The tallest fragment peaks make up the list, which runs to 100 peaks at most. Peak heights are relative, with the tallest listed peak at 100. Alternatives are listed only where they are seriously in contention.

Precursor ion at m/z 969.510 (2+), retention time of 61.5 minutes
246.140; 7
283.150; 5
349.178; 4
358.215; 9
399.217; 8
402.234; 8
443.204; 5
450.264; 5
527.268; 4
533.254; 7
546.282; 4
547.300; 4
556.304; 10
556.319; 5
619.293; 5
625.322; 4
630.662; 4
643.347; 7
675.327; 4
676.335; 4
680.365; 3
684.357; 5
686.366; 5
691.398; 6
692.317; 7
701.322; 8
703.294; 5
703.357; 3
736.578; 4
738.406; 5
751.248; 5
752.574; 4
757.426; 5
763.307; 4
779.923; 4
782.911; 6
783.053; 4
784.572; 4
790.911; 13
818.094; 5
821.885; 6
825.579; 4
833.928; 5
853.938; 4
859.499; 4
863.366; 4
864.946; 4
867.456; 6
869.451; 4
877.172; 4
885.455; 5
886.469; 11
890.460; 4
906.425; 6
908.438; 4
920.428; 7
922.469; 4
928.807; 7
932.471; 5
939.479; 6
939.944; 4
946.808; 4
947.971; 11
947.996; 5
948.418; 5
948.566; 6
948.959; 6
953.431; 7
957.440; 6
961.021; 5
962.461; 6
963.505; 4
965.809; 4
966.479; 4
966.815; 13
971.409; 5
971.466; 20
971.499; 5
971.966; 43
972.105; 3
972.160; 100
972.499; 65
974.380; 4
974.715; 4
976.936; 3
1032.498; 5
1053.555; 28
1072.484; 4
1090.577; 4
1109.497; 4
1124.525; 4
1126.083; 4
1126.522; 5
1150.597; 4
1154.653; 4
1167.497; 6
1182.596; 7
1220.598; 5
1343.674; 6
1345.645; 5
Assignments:
1053.555	y9
1182.596	y10
790.911	y14^2
358.215	b3
556.319	b5
643.347	b6
885.455	b8
939.479	y8-NH3
625.322	b6-H2O
738.406	b7-H2O
867.456	b8-H2O
961.021	precursor-NH3^2
Top hit: PLFPTSLEPPSELQVQR (unlikely)

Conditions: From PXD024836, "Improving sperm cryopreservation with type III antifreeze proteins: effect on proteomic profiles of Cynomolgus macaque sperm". The study asks how antifreeze protein III (AFP III) protects cynomolgus macaque sperm during cryopreservation. Sperm proteomes of three groups were compared: fresh sperm, sperm frozen-thawed without AFP III, and sperm frozen-thawed with 0.1 µg/ml AFP III. Washed sperm were sonicated in lysis buffer, and protein was quantified by BCA and digested with trypsin. Peptides were separated on a 25 cm C18 column with a nanoElute UHPLC and analysed label-free on a timsTOF Pro in PASEF mode. Sample details: organism: Macaca fascicularis; material: sperm. The protein sample was treated with trypsin for digestion. MS/MS acquired on timsTOF Pro.